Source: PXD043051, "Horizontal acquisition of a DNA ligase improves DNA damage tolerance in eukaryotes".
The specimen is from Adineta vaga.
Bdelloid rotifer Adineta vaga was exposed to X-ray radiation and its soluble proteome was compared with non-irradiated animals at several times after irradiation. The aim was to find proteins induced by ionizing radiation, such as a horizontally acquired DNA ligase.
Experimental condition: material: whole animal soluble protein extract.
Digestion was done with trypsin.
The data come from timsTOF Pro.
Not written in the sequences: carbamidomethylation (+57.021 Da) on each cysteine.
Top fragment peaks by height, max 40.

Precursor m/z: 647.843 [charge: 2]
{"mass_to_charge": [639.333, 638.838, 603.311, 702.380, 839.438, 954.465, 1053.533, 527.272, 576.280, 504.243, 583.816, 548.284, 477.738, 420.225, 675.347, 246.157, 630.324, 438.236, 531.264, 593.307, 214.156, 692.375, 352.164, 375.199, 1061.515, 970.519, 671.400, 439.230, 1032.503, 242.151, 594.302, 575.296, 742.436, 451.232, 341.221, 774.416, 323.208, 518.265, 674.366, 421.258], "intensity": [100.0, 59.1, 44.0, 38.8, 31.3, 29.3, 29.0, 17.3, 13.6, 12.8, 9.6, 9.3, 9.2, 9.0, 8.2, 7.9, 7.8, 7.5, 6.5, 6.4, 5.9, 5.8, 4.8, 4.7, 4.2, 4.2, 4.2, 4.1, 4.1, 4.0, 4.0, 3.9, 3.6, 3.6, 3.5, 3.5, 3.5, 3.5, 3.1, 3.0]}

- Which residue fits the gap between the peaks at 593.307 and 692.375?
  Subtraction gives 99.068, which matches the residue mass of valine (V) (99.068).

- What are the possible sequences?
  QIVDHVVEEAR (very strong)

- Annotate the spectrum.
  p-NH3²⁺ (639.333), p-H2O²⁺ (638.838), y_5 (603.311), y_6 (702.380), y_7 (839.438), y_8 (954.465), y_9 (1053.533), y_9²⁺ (527.272), b_5-NH3 (576.280), y_4 (504.243), y_10²⁺ (583.816), y_8²⁺ (477.738), y_7²⁺ (420.225), b_6-NH3 (675.347), y_2 (246.157), b_4-H2O (438.236), b_5 (593.307), a_2 (214.156), b_6 (692.375), internal VDH (352.164), y_3 (375.199), b_9-NH3 (1032.503), b_2 (242.151), b_5-H2O (575.296), internal VDHV (451.232), b_3 (341.221), b_7-NH3 (774.416), b_3-H2O (323.208), y_9-H2O²⁺ (518.265), b_6-H2O (674.366)

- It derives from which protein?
  IF rod domain-containing protein (EDS130_LOCUS3752, A0A813RAY7, Adineta ricciae), residues 759 to 769 (shared; other genes: 11).

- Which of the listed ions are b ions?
  b2, b3, b5 and b6.

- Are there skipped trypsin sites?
  The peptide contains none.

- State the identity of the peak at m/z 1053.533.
  Peak m/z 1053.533 -> y_9: the last 9 residues (VDHVVEEAR), charge 1+.